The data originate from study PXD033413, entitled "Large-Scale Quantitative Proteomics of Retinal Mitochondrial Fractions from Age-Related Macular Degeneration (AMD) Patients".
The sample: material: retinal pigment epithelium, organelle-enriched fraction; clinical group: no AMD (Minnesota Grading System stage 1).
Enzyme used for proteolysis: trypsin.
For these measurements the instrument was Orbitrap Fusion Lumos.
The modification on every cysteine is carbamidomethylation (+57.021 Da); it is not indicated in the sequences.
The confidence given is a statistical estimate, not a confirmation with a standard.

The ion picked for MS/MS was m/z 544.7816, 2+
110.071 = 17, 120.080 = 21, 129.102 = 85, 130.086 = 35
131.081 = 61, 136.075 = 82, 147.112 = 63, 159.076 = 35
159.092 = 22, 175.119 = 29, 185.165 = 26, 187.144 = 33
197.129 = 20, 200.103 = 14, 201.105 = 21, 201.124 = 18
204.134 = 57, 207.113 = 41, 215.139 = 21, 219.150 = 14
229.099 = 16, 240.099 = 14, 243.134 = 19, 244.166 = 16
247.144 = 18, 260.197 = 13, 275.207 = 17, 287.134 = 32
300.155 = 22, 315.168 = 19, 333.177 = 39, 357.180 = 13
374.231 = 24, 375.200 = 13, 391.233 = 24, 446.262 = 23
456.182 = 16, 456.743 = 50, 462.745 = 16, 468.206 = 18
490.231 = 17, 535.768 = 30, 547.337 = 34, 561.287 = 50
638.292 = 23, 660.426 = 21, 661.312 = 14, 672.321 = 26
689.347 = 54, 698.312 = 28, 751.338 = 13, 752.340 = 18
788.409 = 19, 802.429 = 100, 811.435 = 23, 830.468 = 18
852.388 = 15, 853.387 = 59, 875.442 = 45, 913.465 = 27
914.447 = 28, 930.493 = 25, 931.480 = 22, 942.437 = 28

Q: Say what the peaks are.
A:
147.112	y1 +K
204.134	y2 +G
333.177	y3 +E
446.262	y4 +I
561.287	y5 +D
689.347	y6 +Q
802.429	y7 +L
930.493	y8 +Q
159.076	b2 +SA
287.134	b3 +Q
942.437	b9
129.102	y1-H2O
130.086	y1-NH3
315.168	y3-H2O
672.321	y6-NH3
913.465	y8-NH3
456.743	y8-H2O++
131.081	a2
535.768	p-H2O++
200.103	int(AQ)
215.139	int(IE-CO)
243.134	int(IE)
300.155	int(IEG)

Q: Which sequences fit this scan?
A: SAQLQDIEGK
Reliability: high, 99%

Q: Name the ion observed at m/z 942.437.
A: Peak at m/z 942.437, assigned b9: the first 9 residues (SAQLQDIEG), charge 1+.